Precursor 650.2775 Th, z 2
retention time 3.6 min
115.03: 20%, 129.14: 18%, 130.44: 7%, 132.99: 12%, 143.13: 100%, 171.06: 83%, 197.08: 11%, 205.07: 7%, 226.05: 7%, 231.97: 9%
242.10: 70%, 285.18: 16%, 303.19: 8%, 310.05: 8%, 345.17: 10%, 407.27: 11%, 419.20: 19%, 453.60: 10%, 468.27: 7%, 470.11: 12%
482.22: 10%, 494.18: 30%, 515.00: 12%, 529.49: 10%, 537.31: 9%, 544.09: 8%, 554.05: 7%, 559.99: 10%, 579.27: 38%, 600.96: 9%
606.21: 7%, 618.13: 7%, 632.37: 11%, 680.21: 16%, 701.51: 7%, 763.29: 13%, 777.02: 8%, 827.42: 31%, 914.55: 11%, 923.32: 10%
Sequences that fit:
1) GIAAC[+57.0215]M[+15.9949]TC[+57.0215]GNTK: high, 99%
Theoretical neutral mass: 1298.5417 Da | Precursor error: -1.0 ppm | Intensity explained: 61% | Bond coverage: 7 of 11 | Residues the ladder does not order: G1-I2, G9-K12
Fragment assignments: 419.20 (y4), 579.27 (y5), 680.21 (y6), 827.42 (y7), 494.18 (y8++), 171.06 (b2), 242.10 (b3), 129.14 (y1-H2O), 345.17 (y3-NH3), 143.13 (a2), 285.18 (a4)

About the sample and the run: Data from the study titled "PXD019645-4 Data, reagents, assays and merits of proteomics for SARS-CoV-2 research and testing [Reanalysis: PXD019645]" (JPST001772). Enzyme: trypsin. Instrument used: Orbitrap Fusion Lumos. Fragment tolerance: 0.5 m/z.